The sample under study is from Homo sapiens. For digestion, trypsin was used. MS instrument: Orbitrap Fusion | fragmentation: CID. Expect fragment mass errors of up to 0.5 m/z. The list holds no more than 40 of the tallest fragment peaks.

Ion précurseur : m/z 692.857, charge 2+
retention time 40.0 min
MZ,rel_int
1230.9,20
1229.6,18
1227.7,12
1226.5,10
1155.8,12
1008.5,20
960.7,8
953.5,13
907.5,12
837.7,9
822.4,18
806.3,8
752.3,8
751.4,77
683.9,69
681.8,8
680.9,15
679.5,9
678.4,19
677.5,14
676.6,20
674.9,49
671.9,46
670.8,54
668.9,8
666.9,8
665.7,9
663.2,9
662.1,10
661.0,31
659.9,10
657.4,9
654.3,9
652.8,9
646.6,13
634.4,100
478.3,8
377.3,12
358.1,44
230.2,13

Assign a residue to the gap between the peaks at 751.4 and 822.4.
A difference of 71.0 is observed; it matches alanine (A), residue mass 71.0.

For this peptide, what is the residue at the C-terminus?
R = arginine.

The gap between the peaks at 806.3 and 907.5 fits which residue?
The gap equals 101.2 and corresponds to threonine (T), which has a residue mass of 101.0.

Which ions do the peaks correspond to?
- 634.4: y5
- 806.3: y7
- 907.5: y8
- 1008.5: y9
- 377.3: b1
- 478.3: b2
- 751.4: b5
- 822.4: b6
- 953.5: b7
- 683.9: p-H2O++
- 752.3: b5 iso1

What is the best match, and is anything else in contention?
(+229.16)-FTTGDAMSK(+42.01)R (0.99)

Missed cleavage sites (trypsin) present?
Missed sites: 0.

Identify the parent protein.
Coactosin-like protein (COTL1, Q14019), residues 64 to 73.